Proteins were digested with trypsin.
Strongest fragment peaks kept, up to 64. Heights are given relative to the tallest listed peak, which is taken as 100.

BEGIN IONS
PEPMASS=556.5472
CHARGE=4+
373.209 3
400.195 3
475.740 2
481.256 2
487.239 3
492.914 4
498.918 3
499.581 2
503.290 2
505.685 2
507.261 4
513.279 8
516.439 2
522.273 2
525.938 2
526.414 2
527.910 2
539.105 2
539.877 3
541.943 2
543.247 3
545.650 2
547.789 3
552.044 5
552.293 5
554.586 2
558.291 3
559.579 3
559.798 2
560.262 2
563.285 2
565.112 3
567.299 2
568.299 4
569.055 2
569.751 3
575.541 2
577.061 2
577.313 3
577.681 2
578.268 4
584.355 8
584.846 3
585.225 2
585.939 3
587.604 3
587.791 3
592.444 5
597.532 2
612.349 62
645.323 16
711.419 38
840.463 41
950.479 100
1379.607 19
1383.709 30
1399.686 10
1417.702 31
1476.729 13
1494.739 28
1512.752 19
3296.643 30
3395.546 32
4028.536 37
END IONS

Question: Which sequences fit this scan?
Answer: GRGEIVVETFGKPAHSANPEK, probability 99%

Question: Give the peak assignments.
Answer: y9 (950.479), b6 (612.349), b8 (840.463), b7 (711.419), y13 (1383.709), y14-H2O (1494.739), y14 (1512.752), y6 (645.323), b5 (513.279), a6 (584.355), parent-NH3++++ (552.293), parent-H2O++++ (552.044), internal PAHSAN (578.268), y11++ (568.299), y5 (558.291), b4 (400.195), y3 (373.209), y9++ (475.740)

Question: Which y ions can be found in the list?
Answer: y3, y5, y6, y9, y11, y13 and y14.

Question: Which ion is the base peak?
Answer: The peak at m/z 950.479 comes from y9, that is, the last 9 residues (PAHSANPEK), charge 1+.